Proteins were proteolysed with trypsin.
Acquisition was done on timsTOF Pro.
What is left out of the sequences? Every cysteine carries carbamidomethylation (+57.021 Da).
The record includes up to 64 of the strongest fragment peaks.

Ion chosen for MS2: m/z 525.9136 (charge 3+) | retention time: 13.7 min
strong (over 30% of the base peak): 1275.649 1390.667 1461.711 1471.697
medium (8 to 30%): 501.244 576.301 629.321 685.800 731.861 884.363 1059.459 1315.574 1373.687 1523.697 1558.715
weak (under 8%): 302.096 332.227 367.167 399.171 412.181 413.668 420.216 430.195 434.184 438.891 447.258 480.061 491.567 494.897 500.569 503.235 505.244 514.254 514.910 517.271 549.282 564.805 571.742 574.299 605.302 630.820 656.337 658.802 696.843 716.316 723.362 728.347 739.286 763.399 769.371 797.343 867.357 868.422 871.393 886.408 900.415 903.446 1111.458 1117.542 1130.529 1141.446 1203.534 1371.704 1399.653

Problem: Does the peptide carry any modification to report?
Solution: Modifications to report: none.

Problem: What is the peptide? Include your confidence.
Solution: NADEIRDSVEDGKK
Certainty: high

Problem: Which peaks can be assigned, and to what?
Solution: 1390.667 = y12, 1461.711 = y13, 1275.649 = y11, 576.301 = y5, 629.321 = y11-H2O++, 884.363 = b8-NH3, 332.227 = y3, 797.343 = b7-NH3, 302.096 = int EDG, 399.171 = b7-NH3++, 430.195 = int EDGK, 564.805 = y10-H2O++, 517.271 = y9++, 447.258 = y4

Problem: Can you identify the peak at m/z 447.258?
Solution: Peak m/z 447.258 -> y4: the last 4 residues (DGKK), charge 1+.

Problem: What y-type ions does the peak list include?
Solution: y3, y4, y5, y9, y11, y12 and y13.

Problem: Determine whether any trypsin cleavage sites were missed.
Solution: 2, located after R6 and K13.